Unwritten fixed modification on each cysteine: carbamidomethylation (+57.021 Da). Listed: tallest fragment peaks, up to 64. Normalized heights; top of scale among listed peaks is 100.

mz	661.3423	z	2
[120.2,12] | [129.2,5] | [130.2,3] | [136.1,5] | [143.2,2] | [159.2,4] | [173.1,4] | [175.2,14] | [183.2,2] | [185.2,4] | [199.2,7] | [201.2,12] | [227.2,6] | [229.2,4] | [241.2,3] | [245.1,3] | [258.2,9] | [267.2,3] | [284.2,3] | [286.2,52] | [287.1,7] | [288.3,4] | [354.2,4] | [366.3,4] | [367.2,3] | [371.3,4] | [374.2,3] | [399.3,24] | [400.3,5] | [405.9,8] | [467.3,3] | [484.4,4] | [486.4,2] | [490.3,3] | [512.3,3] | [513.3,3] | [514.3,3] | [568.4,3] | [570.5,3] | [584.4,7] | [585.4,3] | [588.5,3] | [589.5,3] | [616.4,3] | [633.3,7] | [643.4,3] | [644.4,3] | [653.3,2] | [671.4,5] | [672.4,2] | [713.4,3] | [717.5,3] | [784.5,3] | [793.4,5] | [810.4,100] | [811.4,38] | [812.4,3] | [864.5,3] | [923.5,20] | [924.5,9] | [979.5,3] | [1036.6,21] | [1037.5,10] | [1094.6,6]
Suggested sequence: DGILIPEFFDR
ID confidence: 99%
Chemical formula: C62H92N14O18
Calculated mass: 1320.6714 Da
Protein: Signal peptidase complex subunit 2 (A0A913Y5Q7)
Location: 175-185
Ion assignments: 120.2 is immonium F; 173.1 is b2; 175.2 is y1; 258.2 is a3; 286.2 is b3; 371.3 is a4; 399.3 is b4; 400.3 is b4 M+1; 484.4 is a5; 512.3 is b5; 584.4 is y4; 585.4 is y4 M+1; 713.4 is y5; 793.4 is y6-NH3; 810.4 is y6; 811.4 is y6 M+1; 923.5 is y7; 924.5 is y7 M+1; 1036.6 is y8; 1037.5 is y8 M+1

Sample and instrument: The sample was obtained from Exaiptasia diaphana. Conditions of this sample: material: host tissue fraction (symbionts removed). Protein cleavage by trypsin. Fragmentation was carried out by HCD, with Orbitrap Fusion Lumos as the instrument. Fragment masses are of low resolution, good to about 0.5 m/z.